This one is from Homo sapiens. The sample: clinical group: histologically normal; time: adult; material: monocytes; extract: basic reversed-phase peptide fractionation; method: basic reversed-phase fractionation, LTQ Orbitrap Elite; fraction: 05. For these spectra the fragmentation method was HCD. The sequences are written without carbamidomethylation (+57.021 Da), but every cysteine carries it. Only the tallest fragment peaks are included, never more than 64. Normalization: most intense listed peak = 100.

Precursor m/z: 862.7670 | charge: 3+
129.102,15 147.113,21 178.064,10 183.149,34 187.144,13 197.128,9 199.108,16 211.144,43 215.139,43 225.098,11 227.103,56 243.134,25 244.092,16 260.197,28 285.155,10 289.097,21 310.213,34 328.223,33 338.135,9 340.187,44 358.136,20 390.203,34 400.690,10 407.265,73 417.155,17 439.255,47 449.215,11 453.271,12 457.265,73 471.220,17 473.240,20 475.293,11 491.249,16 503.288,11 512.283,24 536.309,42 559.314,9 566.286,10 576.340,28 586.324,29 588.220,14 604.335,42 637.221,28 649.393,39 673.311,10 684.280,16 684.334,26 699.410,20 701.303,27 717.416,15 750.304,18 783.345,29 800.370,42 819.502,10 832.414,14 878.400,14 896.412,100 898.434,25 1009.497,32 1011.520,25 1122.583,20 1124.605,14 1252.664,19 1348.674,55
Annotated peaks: 147.113 -> y1 +K, 260.197 -> y2 +L, 512.283 -> y4 +HD, 684.334 -> y6 +GD, 896.412 -> y8 +PD, 1009.497 -> y9 +L, 1122.583 -> y10 +I, 1348.674 -> y12 +PE, 289.097 -> b2 +CQ, 417.155 -> b3 +Q, 588.220 -> b5 +NG, 701.303 -> b6 +I, 800.370 -> b7 +V, 129.102 -> y1-18, 878.400 -> y8-18, 684.280 -> b6-17, 783.345 -> b7-17, 673.311 -> a6, 285.155 -> internal NGI, 310.213 -> internal IVP, 340.187 -> internal PEI, 439.255 -> internal PIVE, 453.271 -> internal PEIL, 536.309 -> internal PIVEP, 637.221 -> internal PDGDHD
Peptide: CQQNGIVPIVEPEILPDGDHDLK - very strong
Mods: only the fixed ones; Chemical formula: C112H180N30O38S; Calculated mass: 2585.2796 Da; Mass error: -0.1 ppm; Bonds covered: 13 of 22; Precursor neutral mass: 2585.279 Da